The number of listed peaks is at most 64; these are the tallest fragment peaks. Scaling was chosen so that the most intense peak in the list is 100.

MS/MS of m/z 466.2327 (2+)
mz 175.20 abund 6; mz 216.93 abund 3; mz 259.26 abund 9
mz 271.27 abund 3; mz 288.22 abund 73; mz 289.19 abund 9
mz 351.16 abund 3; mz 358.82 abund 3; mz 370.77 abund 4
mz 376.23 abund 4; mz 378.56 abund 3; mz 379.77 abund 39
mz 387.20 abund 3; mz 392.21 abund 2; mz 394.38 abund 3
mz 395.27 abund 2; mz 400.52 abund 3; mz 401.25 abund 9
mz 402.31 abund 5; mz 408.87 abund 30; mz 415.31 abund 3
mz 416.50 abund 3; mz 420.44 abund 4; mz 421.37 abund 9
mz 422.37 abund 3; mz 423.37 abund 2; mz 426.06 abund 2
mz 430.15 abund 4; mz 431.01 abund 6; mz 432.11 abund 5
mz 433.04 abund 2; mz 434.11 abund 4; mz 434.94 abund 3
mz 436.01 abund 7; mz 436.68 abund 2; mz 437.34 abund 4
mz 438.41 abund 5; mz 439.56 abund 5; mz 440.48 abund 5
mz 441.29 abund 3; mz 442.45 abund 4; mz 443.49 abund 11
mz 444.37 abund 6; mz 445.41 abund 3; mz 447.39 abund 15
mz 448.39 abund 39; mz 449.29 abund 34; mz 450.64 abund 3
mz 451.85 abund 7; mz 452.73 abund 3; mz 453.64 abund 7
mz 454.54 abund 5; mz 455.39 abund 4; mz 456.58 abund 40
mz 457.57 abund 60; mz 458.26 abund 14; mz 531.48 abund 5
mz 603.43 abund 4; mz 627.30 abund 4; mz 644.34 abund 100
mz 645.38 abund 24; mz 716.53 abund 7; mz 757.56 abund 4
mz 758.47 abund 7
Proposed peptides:
- REDQDLR [moderate]
Observed mass: 930.451 Da
Identified fragments:
  175.20 y(1)
  288.22 y(2)
  401.25 b(3)
  644.34 b(5)
  271.27 y(2)-NH3
  627.30 b(5)-NH3
  457.57 parent-H2O^2+
  645.38 b(5) isotope

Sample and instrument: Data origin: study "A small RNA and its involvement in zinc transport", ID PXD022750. Source species: Haloferax volcanii. Sample conditions: strain: H66; genotype: wild type; material: cells; extract: cytosolic fraction; medium: Hv-Ca medium with uracil; time: exponential phase (OD650 0.6-0.74). Peptides were generated by digestion with trypsin. The peptide ions were fragmented by CID; the mass spectrometer was LTQ Orbitrap Velos. Low-resolution MS/MS; allow 0.5 m/z on fragment masses.